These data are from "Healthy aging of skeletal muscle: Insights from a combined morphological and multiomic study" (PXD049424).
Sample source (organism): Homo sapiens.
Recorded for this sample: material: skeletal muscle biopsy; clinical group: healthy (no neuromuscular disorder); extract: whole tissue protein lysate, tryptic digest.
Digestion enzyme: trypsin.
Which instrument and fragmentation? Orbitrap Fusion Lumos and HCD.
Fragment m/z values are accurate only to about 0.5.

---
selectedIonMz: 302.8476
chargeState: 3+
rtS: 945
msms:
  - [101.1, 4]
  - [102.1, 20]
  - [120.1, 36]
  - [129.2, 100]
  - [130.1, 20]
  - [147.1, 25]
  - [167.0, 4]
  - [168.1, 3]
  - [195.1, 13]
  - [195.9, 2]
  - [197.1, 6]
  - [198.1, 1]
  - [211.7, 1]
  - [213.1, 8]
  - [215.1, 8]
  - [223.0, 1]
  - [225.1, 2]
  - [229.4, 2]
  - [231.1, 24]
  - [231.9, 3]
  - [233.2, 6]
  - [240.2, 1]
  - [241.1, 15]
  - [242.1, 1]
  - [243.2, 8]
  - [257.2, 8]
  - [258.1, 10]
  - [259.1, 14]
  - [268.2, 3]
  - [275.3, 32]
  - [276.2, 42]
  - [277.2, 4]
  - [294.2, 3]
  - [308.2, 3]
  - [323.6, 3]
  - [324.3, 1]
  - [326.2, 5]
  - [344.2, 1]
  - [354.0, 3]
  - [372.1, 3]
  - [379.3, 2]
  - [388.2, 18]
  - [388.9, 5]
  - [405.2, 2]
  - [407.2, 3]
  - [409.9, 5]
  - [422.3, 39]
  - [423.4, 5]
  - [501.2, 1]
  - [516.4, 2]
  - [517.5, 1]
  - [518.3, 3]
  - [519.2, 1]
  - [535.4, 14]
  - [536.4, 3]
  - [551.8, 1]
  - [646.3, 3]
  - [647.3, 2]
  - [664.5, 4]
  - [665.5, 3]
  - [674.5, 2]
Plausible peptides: {"EIEFLKK": 0.70, "LEEFIKK": 0.15, "something else": 0.15}
The fragments do not clearly separate these candidates.
Peak labels (first sequence): a1 (102.1) | imm(F) (120.1) | y1-H2O (129.2) | y1 (147.1) | a2 (215.1) | b2 (243.2) | y2-H2O (257.2) | y2-NH3 (258.1) | y4^2+ (268.2) | y2 (275.3) | b3 (372.1) | y3 (388.2) | y4 (535.4) | y4 iso1 (536.4) | y5 (664.5)